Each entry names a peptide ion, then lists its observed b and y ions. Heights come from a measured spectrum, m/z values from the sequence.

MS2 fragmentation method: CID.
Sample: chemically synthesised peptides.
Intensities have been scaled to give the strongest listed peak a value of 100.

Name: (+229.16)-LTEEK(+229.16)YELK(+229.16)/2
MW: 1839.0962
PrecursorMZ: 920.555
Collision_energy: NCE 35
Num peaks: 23
343.254 10 b1
376.276 35 y1
444.302 14 b2
489.360 59 y2
530.326 5 b5^2
569.865 34 y5^2
573.345 34 b3
618.402 22 y3
634.387 43 y6^2
676.379 43 b7^2
698.908 23 y7^2
702.387 41 b4
732.921 26 b8^2
749.432 56 y8^2
781.466 33 y4
1059.645 34 b5
1138.724 49 y5
1222.708 36 b6
1267.766 43 y6
1351.751 100 b7
1396.809 16 y7
1464.835 50 b8
1497.856 65 y8

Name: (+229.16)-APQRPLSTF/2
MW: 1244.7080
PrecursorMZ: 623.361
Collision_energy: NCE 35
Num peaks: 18
267.134 5 y2
301.207 44 b1
341.714 13 b4^2
354.166 2 y3
390.240 1 b5^2
398.260 1 b2
446.782 6 b6^2
473.261 3 y8^2
490.298 6 b7^2
526.319 17 b3
540.822 23 b8^2
564.303 16 y5
682.420 14 b4
720.404 3 y6
848.462 2 y7
892.557 2 b6
945.515 100 y8
979.589 2 b7

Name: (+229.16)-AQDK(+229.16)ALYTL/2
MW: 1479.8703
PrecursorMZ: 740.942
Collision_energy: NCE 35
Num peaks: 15
301.207 6 b1
429.266 8 b2
451.279 16 b4^2
486.798 49 b5^2
543.340 100 b6^2
544.293 99 b3
624.871 76 b7^2
675.395 76 b8^2
901.551 3 b4
937.592 52 y6
972.588 4 b5
1052.619 5 y7
1085.672 6 b6
1180.677 6 y8
1248.735 2 b7

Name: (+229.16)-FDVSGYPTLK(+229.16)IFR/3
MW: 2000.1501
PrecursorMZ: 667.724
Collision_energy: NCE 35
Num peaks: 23
377.239 11 b1
396.768 1 y4^2
453.310 3 y5^2
492.266 47 b2
503.834 1 y6^2
552.361 6 y7^2
591.334 11 b3
633.892 3 y8^2
662.403 18 y9^2
678.366 4 b4
705.919 31 y10^2
735.387 15 b5
755.453 100 y11^2
792.529 4 y4
812.967 43 y12^2
898.451 26 b6
905.613 5 y5
914.026 8 b12^2
1006.661 2 y6
1096.551 4 b8
1103.714 9 y7
1209.635 2 b9
1323.799 2 y9

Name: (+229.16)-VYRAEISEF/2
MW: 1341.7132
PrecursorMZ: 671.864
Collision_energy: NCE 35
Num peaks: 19
329.239 8 b1
360.224 3 b4^2
382.161 1 y3
424.745 25 b5^2
481.287 6 b6^2
492.302 4 b2
495.245 1 y4
507.748 5 y8^2
524.803 14 b7^2
589.324 100 b8^2
624.288 1 y5
648.403 8 b3
719.440 1 b4
848.483 7 b5
851.426 2 y7
961.567 7 b6
1014.489 16 y8
1048.599 4 b7
1177.641 6 b8